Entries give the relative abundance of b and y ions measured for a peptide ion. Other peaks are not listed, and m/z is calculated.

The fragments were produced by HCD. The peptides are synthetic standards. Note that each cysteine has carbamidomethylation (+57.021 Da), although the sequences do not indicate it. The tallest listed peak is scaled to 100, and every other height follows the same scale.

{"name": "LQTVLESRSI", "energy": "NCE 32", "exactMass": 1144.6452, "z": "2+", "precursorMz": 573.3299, "msms": {"904.510": [100, "y8"],"704.394": [49, "y6"],"242.150": [32, "b2"],"803.462": [31, "y7"],"591.310": [23, "y5"],"462.267": [18, "y4"],"343.198": [10, "b3"],"507.783": [7, "b9^2"],"132.102": [3, "y1"],"1032.568": [3, "y9"],"1014.558": [2, "b9"],"219.134": [1, "y2"],"375.235": [1, "y3"],"442.266": [1, "b4"]}}

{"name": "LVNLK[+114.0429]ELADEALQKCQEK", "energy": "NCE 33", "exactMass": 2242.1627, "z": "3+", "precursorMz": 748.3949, "msms": {"902.449": [100, "y14^2"],"781.380": [71, "y13^2"],"1016.012": [62, "y16^2"],"213.160": [56, "b2"],"327.203": [51, "b3"],"958.991": [44, "y15^2"],"820.398": [42, "y6"],"692.340": [36, "y5"],"660.317": [32, "y11^2"],"716.859": [30, "y12^2"],"933.482": [29, "y7"],"147.113": [27, "y1"],"1004.519": [27, "y8"],"1319.626": [26, "y11"],"564.245": [24, "y4"],"1248.589": [24, "y10"],"1133.562": [21, "y9"],"624.798": [20, "y10^2"],"1561.753": [16, "y13"],"984.515": [15, "b16^2"],"1432.710": [15, "y12"],"502.763": [13, "y8^2"],"1065.547": [13, "y17^2"],"920.485": [12, "b15^2"],"567.285": [11, "y9^2"],"404.214": [6, "y3"]}}

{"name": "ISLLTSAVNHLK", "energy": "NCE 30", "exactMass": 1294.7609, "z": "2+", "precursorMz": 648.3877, "msms": {"869.484": [100, "y8"],"768.436": [49, "y7"],"201.123": [39, "b2"],"982.568": [35, "y9"],"314.207": [32, "b3"],"147.113": [31, "y1"],"397.256": [18, "y3"],"548.330": [16, "y10^2"],"681.404": [16, "y6"],"591.846": [15, "y11^2"],"491.788": [14, "y9^2"],"610.367": [12, "y5"],"1182.684": [11, "y11"],"1095.652": [10, "y10"],"260.197": [8, "y2"],"435.246": [8, "y8^2"],"427.292": [6, "b4"],"528.339": [2, "b5"]}}

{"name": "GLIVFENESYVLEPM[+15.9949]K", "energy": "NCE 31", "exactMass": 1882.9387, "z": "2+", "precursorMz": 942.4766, "msms": {"391.201": [100, "y3"],"284.197": [62, "b3"],"1501.688": [22, "y12"],"633.328": [20, "y5"],"520.244": [14, "y4"],"982.491": [13, "y8"],"1354.620": [13, "y11"],"383.265": [12, "b4"],"732.396": [12, "y6"],"1225.577": [12, "y10"],"895.459": [10, "y7"],"171.113": [9, "b2"],"1111.534": [9, "y9"],"294.148": [6, "y2"],"1600.756": [6, "y13"],"147.113": [5, "y1"],"902.462": [3, "b8"],"530.334": [2, "b5"],"659.376": [2, "b6"],"989.494": [2, "b9"],"1152.557": [2, "b10"],"751.348": [1, "y12^2"]}}

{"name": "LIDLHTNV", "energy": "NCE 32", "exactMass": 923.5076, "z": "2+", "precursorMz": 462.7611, "msms": {"698.347": [100, "y6"],"470.236": [53, "y4"],"811.431": [34, "y7"],"227.175": [29, "b2"],"583.320": [19, "y5"],"118.086": [10, "y1"],"342.202": [8, "b3"],"333.177": [6, "y3"],"232.129": [4, "y2"],"592.345": [4, "b5"],"807.436": [4, "b7"],"693.393": [3, "b6"]}}

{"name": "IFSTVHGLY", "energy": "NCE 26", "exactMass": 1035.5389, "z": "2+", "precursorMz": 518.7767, "msms": {"776.394": [100, "y7"],"923.462": [38, "y8"],"261.160": [29, "b2"],"182.081": [22, "y1"],"855.472": [11, "b8"],"489.246": [9, "y4"],"742.388": [6, "b7"],"462.235": [5, "y8^2"],"689.362": [5, "y6"],"348.192": [3, "b3"],"295.165": [2, "y2"],"428.240": [2, "b8^2"],"588.314": [2, "y5"],"685.367": [2, "b6"]}}

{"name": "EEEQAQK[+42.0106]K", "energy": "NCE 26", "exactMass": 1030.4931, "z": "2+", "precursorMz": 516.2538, "msms": {"516.314": [100, "y4"],"773.415": [46, "y6"],"644.373": [44, "y5"],"317.218": [41, "y2"],"445.277": [39, "y3"],"147.113": [35, "y1"],"259.092": [21, "b2"],"387.211": [18, "y6^2"],"322.690": [9, "y5^2"],"587.231": [3, "b5"]}}

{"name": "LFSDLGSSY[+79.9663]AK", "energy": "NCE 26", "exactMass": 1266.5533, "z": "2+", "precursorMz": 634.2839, "msms": {"1007.408": [100, "y9"],"692.265": [67, "y6"],"261.160": [40, "b2"],"805.349": [21, "y7"],"920.376": [17, "y8"],"463.219": [15, "b4"],"635.244": [14, "y5"],"577.742": [10, "y10^2"],"1154.477": [10, "y10"],"548.212": [8, "y4"],"348.192": [7, "b3"],"576.303": [7, "b5"],"461.180": [4, "y3"],"504.208": [3, "y9^2"],"147.113": [2, "y1"],"218.150": [2, "y2"],"403.178": [2, "y7^2"],"633.324": [1, "b6"]}}

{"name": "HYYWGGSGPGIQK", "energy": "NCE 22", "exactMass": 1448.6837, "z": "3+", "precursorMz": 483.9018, "msms": {"542.330": [100, "y5"],"599.351": [72, "y6"],"271.668": [67, "y5^2"],"764.315": [48, "b6"],"707.294": [41, "b5"],"686.383": [36, "y7"],"300.179": [35, "y6^2"],"743.405": [33, "y8"],"343.695": [30, "y7^2"],"800.426": [23, "y9"],"147.113": [22, "y1"],"354.150": [22, "b5^2"],"650.272": [22, "b4"],"464.193": [20, "b3"],"275.171": [19, "y2"],"325.640": [18, "b4^2"],"382.661": [15, "b6^2"],"445.277": [14, "y4"],"851.347": [14, "b7"],"301.130": [13, "b2"],"372.206": [13, "y8^2"],"908.369": [13, "b8"],"531.725": [8, "b10^2"],"400.717": [7, "y9^2"],"1062.443": [7, "b10"],"426.177": [5, "b7^2"],"388.255": [2, "y3"],"454.688": [2, "b8^2"],"588.267": [2, "b11^2"],"1175.527": [1, "b11"]}}

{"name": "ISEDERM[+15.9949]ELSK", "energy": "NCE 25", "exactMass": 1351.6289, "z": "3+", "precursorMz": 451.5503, "msms": {"620.280": [100, "y10^2"],"576.764": [22, "y9^2"],"454.729": [11, "y7^2"],"201.123": [5, "b2"],"512.242": [3, "y8^2"],"147.113": [2, "y1"],"234.145": [2, "y2"],"1006.415": [1, "b8"]}}

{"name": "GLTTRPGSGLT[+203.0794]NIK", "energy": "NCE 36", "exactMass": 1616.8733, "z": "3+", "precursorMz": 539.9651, "msms": {"147.113": [100, "y1"],"529.309": [52, "b5"],"260.197": [50, "y2"],"940.521": [42, "b10"],"171.113": [29, "b2"],"827.437": [27, "b9"],"374.240": [26, "y3"],"470.764": [14, "b10^2"],"770.416": [14, "b8"],"272.160": [12, "b3"],"683.383": [10, "b7"],"1245.680": [7, "y10"],"496.767": [2, "y8^2"],"724.391": [2, "y12^2"]}}